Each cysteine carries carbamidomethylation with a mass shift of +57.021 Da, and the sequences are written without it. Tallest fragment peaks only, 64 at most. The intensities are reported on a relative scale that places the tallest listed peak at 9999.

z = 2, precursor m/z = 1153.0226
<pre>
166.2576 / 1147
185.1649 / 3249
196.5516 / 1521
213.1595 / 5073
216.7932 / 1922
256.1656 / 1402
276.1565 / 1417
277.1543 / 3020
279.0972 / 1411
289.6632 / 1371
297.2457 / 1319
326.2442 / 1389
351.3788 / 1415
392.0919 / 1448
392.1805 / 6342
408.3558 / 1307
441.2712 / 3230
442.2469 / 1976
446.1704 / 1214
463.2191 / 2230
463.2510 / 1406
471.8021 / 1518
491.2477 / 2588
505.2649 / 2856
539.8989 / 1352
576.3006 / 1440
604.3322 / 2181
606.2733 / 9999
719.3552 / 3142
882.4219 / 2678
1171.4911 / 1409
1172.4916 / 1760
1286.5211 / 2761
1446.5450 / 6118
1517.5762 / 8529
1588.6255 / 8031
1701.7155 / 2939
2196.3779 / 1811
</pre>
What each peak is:
276.1565,y2 +EK
606.2733,y5 +SDQ
719.3552,y6 +I
882.4219,y7 +Y
1171.4911,y9 +EC
1286.5211,y10 +D
1446.5450,y11 +C
1517.5762,y12 +A
1588.6255,y13 +A
1701.7155,y14 +L
213.1595,b2 +LV
326.2442,b3 +L
441.2712,b4 +D
604.3322,b5 +Y
185.1649,a2
256.1656,internal LAA
277.1543,internal YL
279.0972,internal DY
392.1805,internal LDY
463.2191,internal DYLA
491.2477,internal VLDY
505.2649,internal LDYL
1172.4916,y9 iso1
Putative peptide: LVLDYLAACDECYISDQEK
Certainty: 98%
Elemental formula: C99H153N23O36S2
Monoisotopic mass: 2304.0290 Da
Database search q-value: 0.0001
Protein's organism: Sparus aurata
Precursor neutral mass: 2304.031 Da

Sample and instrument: Species of origin: Sparus aurata. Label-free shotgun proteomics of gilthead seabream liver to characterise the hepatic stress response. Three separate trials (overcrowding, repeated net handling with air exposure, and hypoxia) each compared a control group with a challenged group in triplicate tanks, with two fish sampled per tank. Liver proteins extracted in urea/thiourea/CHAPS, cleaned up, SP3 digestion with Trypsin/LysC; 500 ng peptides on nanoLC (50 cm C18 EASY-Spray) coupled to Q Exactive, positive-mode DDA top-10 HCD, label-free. Protein digestion was performed with trypsin. Spectra from Q Exactive.